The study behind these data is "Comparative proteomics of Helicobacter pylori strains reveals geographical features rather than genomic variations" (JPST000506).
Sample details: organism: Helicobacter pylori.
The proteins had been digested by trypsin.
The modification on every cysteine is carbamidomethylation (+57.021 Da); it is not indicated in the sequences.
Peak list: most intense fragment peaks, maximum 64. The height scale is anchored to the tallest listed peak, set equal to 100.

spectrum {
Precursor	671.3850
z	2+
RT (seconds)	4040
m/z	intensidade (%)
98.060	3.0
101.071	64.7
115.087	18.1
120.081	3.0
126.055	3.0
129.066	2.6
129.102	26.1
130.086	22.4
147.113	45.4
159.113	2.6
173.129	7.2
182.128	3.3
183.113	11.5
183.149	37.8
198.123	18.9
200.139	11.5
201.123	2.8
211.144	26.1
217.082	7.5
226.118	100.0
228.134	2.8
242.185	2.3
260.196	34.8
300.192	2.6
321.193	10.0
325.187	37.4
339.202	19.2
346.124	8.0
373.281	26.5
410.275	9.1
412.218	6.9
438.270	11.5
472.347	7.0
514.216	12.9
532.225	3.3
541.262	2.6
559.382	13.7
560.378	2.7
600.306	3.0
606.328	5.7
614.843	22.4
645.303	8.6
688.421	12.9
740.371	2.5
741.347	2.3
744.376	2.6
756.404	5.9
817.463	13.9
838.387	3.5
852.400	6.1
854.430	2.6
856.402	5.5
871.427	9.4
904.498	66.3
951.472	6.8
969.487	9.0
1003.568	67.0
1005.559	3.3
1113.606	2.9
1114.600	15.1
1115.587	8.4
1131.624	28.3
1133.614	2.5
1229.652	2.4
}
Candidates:
1) LPQVSEESVLLK: 0.99
Molecular formula: C60H104N14O20
Precursor mass error: +0.2 ppm
Share of listed intensity explained: 85%
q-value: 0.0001
Stretches of unproven order: none
Fragment assignments: [(147.11, "y(1)"), (260.20, "y(2)"), (373.28, "y(3)"), (472.35, "y(4)"), (559.38, "y(5)"), (688.42, "y(6)"), (817.46, "y(7)"), (904.50, "y(8)"), (1003.57, "y(9)"), (1131.62, "y(10)"), (614.84, "y(11)++"), (211.14, "b(2)"), (339.20, "b(3)"), (438.27, "b(4)"), (969.49, "b(9)"), (129.10, "y(1)-H2O"), (130.09, "y(1)-NH3"), (242.19, "y(2)-H2O"), (1113.61, "y(10)-H2O"), (1114.60, "y(10)-NH3"), (606.33, "y(11)-NH3++"), (321.19, "b(3)-H2O"), (852.40, "b(8)-H2O"), (951.47, "b(9)-H2O"), (183.15, "a(2)"), (410.28, "a(4)"), (198.12, "int(PQ-CO)"), (200.14, "int(QV-CO)"), (217.08, "int(SE)"), (226.12, "int(PQ)"), (228.13, "int(QV)"), (300.19, "int(SVL)"), (325.19, "int(PQV)"), (346.12, "int(SEE)"), (412.22, "int(PQVS)"), (541.26, "int(PQVSE)"), (101.07, "imm Q")]